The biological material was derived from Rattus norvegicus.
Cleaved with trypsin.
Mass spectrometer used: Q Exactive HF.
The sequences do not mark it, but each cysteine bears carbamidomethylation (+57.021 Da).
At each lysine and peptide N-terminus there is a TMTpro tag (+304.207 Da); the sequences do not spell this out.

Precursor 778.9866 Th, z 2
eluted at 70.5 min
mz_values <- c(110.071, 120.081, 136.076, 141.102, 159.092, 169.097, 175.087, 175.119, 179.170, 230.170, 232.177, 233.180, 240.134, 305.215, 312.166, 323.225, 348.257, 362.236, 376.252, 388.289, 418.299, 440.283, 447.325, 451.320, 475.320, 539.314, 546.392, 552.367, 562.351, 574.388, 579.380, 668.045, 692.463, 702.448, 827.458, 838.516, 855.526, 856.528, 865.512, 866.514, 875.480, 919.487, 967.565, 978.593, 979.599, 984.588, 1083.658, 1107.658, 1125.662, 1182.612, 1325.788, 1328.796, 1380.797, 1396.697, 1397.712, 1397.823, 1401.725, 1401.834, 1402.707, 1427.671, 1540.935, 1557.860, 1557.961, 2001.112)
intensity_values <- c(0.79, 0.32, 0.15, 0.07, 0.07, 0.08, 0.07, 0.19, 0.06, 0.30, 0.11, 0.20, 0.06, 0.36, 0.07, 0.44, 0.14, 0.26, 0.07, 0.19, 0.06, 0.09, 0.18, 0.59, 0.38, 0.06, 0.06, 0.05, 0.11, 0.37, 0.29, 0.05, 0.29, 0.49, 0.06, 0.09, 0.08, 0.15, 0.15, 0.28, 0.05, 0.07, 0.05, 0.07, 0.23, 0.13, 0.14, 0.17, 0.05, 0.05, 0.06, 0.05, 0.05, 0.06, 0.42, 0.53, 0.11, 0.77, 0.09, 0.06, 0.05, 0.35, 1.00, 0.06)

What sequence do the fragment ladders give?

The neutral mass is 1555.959 Da for the 2+ precursor at m/z 778.9866.

Beginning at water plus a proton (19.018), read the y ions from the C-terminus:
y1 451.320: +432.302 = K(+304.21)
y2 579.380: +128.060 = Q
y3 692.463: +113.083 = L/I
y4 855.526: +163.063 = Y
Interval from the last y ion to the full peptide (MH+): 701.44 = an unassigned stretch

Take a proton (1.007) as the start and read the b series from the N-terminus:
b1 362.236: +361.229 = G with the terminal +304.21
b2 475.320: +113.084 = L/I
b3 574.388: +99.068 = V
b4 702.448: +128.060 = Q
b5 865.512: +163.064 = Y
b6 978.593: +113.081 = L/I
The whole peptide (MH+ - H2O) lies 560.36 above the last b ion, matching a mass that would fit K(+304.21) + Q

Matched peptide: GIVQYLQK. Calculated mass: 1555.958 Da. Telling L from I takes more than these masses.

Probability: 99%
Assignments:
451.32,y1
579.38,y2
692.46,y3
855.53,y4
362.24,b1
475.32,b2
574.39,b3
702.45,b4
865.51,b5
978.59,b6
562.35,y2-NH3
447.33,a2
546.39,a3
136.08,imm. Y
305.22,tag ion